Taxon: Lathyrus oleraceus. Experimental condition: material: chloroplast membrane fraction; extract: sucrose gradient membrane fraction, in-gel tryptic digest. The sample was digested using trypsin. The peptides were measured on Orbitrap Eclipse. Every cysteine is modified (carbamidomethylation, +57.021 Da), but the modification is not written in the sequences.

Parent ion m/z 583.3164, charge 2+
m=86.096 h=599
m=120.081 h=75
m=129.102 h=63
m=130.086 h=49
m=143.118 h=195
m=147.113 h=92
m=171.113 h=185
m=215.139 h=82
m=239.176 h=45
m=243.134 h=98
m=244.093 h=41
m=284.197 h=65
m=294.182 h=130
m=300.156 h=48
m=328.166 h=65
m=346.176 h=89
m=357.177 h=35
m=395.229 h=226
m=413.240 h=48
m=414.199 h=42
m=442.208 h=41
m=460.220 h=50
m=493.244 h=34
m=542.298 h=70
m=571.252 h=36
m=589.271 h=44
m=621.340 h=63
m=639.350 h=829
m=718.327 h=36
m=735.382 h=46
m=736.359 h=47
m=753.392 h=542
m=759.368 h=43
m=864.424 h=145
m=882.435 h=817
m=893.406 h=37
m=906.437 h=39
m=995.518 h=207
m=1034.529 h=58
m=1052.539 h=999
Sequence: IGIENPFTFK
Reliability: secure, 99%
Modifications: none; Theoretical neutral mass: 1164.6179 Da; Cleavages seen: 9 of 9; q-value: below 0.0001; Species: Pisum sativum; Precursor neutral mass: 1164.618 Da
Annotated peaks: 147.113 -> y1+, 294.182 -> y2+, 395.229 -> y3+, 542.298 -> y4+, 639.350 -> y5+, 753.392 -> y6+, 882.435 -> y7+, 995.518 -> y8+, 1052.539 -> y9+, 171.113 -> b2+, 284.197 -> b3+, 413.240 -> b4+, 129.102 -> y1-H2O+, 130.086 -> y1-NH3+, 621.340 -> y5-H2O+, 735.382 -> y6-H2O+, 736.359 -> y6-NH3+, 864.424 -> y7-H2O+, 1034.529 -> y9-H2O+, 143.118 -> a2+, 215.139 -> int(IE-CO), 243.134 -> int(IE), 244.093 -> int(EN), 300.156 -> int(GIE), 328.166 -> int(PFT-H2O), 346.176 -> int(PFT), 357.177 -> int(IEN), 414.199 -> int(GIEN), 460.220 -> int(NPFT), 493.244 -> int(PFTF), 86.096 -> imm. L/I, 120.081 -> imm. F